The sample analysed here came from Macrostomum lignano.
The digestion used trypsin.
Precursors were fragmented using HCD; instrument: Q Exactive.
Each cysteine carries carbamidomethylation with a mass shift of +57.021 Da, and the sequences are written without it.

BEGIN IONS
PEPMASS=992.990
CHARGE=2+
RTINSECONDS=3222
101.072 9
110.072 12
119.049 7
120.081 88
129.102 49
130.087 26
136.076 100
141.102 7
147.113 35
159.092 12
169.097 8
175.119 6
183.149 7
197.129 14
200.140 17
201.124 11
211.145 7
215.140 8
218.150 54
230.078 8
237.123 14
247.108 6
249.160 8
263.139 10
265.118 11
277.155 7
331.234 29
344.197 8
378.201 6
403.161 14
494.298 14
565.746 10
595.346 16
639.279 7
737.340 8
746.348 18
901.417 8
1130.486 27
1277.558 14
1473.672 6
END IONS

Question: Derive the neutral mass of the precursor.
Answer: With 1.00728 as the proton mass, (m/z − 1.00728) × 2 = 1983.965 Da.

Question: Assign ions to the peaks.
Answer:
mz,ion
147.113,y_1+ +K
218.150,y_2+ +A
331.234,y_3+ +L
494.298,y_4+ +Y
595.346,y_5+ +T
403.161,b_3+ +(pyro)-QYQ
901.417,b_8+
1130.486,b_10+ +ND
565.746,b_10++
1277.558,b_11+ +F
639.279,b_11++
746.348,b_13++ +IT
129.102,y_1-H2O+
130.087,y_1-NH3+
200.140,y_2-H2O+
201.124,y_2-NH3+
1473.672,b_13-H2O+
737.340,b_13-H2O++
247.108,a_2+
197.129,internal IT-H2O
215.140,internal IT
230.078,internal ND
237.123,internal TY-CO
249.160,internal YL-CO
265.118,internal TY
277.155,internal YL
378.201,internal ITY
101.072,imm. Q
120.081,imm. F
136.076,imm. Y

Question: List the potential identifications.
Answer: (pyro)-QYQGGREVNDFITYLAK, almost certain, 99%

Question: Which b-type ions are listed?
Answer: b3, b8, b10, b11 and b13.